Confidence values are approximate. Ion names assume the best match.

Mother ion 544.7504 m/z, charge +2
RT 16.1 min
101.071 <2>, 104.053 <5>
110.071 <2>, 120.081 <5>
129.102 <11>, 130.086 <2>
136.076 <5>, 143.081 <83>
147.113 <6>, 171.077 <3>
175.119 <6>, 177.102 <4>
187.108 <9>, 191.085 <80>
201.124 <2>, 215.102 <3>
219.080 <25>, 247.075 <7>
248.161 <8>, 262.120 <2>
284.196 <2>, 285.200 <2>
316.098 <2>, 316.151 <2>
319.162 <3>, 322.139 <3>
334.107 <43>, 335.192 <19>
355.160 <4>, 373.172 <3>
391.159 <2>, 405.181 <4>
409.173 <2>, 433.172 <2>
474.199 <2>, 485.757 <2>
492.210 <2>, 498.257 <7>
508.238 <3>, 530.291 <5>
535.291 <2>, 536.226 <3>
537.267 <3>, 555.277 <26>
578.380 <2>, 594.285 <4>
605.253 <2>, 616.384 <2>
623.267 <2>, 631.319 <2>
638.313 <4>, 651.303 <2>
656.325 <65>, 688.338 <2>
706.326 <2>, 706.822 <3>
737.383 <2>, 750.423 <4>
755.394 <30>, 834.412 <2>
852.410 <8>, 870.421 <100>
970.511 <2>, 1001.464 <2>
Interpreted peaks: {"y1 +K": 147.113, "y2 +T": 248.161, "y3 +S": 335.192, "y4 +Y": 498.257, "y5 +G": 555.277, "y6 +T": 656.325, "y7 +V": 755.394, "y8 +D": 870.421, "y9 +M": 1001.464, "b2 +SM": 219.080, "b3 +D": 334.107, "b4 +V": 433.172, "y1-H2O": 129.102, "y1-NH3": 130.086, "y5-H2O": 537.267, "y6-H2O": 638.313, "y7-H2O": 737.383, "y8-H2O": 852.410, "b3-H2O": 316.098, "a2": 191.085, "a4": 405.181, "internal-DV-CO": 187.108, "internal-VT": 201.124, "internal-DV": 215.102, "internal-MD": 247.075, "internal-DVT": 316.151, "internal-TGY": 322.139, "internal-DVTG": 373.172, "internal-TGYS": 409.173, "imm. M": 104.053, "imm. Y": 136.076}
Call: SMDVTGYSTK
Assignment confidence: almost certain, 99%
Runners-up: none close
Formula: C45H73N11O18S; Theoretical neutral mass: 1087.4856 Da; Error: +0.6 ppm; Share of listed intensity explained: 74%

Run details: Source species: Akkermansia muciniphila ATCC BAA-835. The enzyme used for digestion was trypsin. The measurements used Orbitrap Exploris 480 as the mass spectrometer and HCD for fragmentation.